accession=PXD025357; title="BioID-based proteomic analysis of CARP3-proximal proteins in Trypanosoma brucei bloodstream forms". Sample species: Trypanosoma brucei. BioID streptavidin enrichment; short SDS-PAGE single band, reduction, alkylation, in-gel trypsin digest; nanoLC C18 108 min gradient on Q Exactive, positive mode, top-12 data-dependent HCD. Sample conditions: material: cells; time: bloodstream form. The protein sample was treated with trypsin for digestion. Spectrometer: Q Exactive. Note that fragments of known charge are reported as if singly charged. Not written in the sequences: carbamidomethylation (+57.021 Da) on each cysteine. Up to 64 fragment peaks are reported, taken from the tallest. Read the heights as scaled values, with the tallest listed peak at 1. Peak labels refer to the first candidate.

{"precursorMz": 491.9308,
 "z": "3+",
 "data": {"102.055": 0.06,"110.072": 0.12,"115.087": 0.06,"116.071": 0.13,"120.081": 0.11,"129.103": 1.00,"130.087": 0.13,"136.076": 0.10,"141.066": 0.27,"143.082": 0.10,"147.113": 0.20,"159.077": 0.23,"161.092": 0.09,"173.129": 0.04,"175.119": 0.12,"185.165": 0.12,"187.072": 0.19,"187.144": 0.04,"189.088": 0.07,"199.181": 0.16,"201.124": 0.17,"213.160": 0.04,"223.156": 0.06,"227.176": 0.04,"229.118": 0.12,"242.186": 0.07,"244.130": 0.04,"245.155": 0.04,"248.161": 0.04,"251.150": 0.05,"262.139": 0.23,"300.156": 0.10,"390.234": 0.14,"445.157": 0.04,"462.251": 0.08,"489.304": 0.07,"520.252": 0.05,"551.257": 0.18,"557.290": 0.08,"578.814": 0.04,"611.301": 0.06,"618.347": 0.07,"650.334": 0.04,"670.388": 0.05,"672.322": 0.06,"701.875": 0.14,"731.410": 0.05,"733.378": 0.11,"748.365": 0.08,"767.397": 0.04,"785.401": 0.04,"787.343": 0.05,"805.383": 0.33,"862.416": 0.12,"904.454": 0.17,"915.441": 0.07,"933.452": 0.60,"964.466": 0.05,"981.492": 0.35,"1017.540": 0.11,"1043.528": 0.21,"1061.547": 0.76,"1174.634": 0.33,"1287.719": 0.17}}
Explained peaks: 147.113 y1 +K; 262.139 y2 +D; 390.234 y3 +K; 489.304 y4 +V; 245.155 y4++; 618.347 y5 +E; 733.378 y6 +D; 862.416 y7 +E; 933.452 y8 +A; 1061.547 y9 +K; 1174.634 y10 +I; 1287.719 y11 +I; 701.875 y12++ +D; 187.072 b2 +AD; 300.156 b3 +I; 129.103 y1-H2O; 130.087 y1-NH3; 244.130 y2-H2O; 915.441 y8-H2O; 1043.528 y9-H2O; 578.814 y10-H2O++; 159.077 a2; 199.181 internal II-CO; 201.124 internal DI-CO; 227.176 internal II; 229.118 internal DI; 242.186 internal IK; 445.157 internal AEDE; 102.055 imm E
Interpretation: ADIIKAEDEVKDK [0.99]
Modified residues: none
Molecular formula: C63H108N16O24
Error: -1.1 ppm
Matched intensity: 62%
Cleavages seen: 12 of 12
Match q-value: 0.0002
Species: Trypanosoma brucei
Measured neutral mass: 1472.771 Da